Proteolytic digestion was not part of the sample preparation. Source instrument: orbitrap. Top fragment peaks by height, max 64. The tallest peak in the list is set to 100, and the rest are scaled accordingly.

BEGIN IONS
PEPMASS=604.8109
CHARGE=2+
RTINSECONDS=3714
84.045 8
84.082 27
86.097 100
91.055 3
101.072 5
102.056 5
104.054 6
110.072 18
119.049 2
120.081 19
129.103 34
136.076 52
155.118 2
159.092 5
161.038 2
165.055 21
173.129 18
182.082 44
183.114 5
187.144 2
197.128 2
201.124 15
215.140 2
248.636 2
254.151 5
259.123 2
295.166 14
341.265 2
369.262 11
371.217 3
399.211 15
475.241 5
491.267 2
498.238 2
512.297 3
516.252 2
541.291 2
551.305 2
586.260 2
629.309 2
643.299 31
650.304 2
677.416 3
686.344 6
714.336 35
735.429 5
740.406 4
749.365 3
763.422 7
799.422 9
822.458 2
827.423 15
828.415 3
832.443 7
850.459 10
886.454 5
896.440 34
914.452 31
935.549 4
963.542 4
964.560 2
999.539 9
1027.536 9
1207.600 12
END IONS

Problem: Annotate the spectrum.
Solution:
Q-NH3 immonium: 84.045
L/I immonium: 86.097
Q immonium: 101.072
M immonium: 104.054
Y immonium: 136.076
internal-LS-CO: 173.129
y1: 182.082
internal-LS-H2O: 183.114
internal-LS: 201.124
y2: 295.166
a3: 371.217
b3: 399.211
internal-PM(+15.99)ALS: 516.252
b5: 643.299
a6: 686.344
b6: 714.336
b7-CH4SO: 763.422
a7: 799.422
b7: 827.423
b8-CH4SO: 850.459
a8: 886.454
b8-H2O: 896.440
b8: 914.452
b9-CH4SO: 963.542
a9: 999.539
b9: 1027.536

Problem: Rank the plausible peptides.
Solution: RNQPM(+15.99)ALSLY (very high, 99%)

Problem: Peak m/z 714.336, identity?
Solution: The ion at m/z 714.336 is b6, corresponding to the first 6 residues (RNQPMA), charge 1+.

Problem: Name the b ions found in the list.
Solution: b3, b5, b6, b7, b8 and b9.